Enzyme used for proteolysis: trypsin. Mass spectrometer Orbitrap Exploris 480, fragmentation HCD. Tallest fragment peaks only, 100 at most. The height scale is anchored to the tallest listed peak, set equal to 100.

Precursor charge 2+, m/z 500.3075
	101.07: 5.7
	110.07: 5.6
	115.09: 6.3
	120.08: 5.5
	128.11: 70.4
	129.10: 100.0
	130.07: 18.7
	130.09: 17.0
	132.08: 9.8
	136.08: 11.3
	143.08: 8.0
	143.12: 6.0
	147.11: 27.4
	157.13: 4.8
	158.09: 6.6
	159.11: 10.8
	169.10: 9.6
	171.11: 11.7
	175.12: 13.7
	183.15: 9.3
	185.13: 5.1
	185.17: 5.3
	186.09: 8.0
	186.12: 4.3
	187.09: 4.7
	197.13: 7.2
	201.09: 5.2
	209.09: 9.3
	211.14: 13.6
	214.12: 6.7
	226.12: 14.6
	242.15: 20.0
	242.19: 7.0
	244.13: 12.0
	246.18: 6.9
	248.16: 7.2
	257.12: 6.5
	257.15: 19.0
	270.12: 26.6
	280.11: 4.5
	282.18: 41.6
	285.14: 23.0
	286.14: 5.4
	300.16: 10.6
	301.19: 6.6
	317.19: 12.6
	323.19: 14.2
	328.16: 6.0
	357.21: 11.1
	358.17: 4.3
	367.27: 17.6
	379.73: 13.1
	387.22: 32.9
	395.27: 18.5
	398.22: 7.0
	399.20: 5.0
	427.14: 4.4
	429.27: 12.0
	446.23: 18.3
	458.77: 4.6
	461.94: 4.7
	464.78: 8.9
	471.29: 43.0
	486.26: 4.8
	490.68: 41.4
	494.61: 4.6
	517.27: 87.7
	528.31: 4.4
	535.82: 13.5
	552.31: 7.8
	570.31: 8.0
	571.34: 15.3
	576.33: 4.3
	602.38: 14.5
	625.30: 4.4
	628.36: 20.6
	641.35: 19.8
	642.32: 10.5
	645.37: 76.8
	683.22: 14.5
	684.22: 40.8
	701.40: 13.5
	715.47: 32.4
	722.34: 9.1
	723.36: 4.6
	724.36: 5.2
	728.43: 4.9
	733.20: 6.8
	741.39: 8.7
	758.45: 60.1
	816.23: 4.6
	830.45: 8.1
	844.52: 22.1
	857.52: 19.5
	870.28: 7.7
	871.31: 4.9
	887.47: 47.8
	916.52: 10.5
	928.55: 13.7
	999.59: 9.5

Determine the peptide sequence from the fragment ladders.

The uncharged mass of the precursor at m/z 500.3075 (2+) is 998.600 Da.

Here is the y series, read from the C-terminus and starting from water plus a proton (19.018):
y1 175.12: +156.10 = R
y3 317.19: +142.07 = perhaps A + A
y4 446.23: +129.04 = E
y5 517.27: +71.04 = A
y6 645.37: +128.10 = K
y7 758.45: +113.08 = L/I
y8 857.52: +99.07 = V
y9 928.55: +71.03 = A
What is left from the last y ion to MH+: 71.06 = A

b ions in order from the N-terminus, measured from a proton (1.007):
b2 143.08: +142.07 = perhaps A + A
b3 242.15: +99.07 = V

Combined: AAVLKAE<142.07>R. These steps give only the mass of each gap. Read L as L or I.

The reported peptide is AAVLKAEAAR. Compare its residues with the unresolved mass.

The gap of 142.07 is AA, calculated 142.074.
Its calculated mass is 998.587 Da, and the precursor gives 998.600.

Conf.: 90%
Fragment annotation:
* 115.09 = a2
* 143.08 = b2
* 158.09 = y1-17
* 175.12 = y1
* 242.15 = b3
* 317.19 = y3
* 323.19 = y6^2
* 379.73 = y7^2
* 429.27 = y8^2
* 446.23 = y4
* 464.78 = y9^2
* 517.27 = y5
* 645.37 = y6
* 758.45 = y7
* 857.52 = y8
* 928.55 = y9
* 999.59 = precursor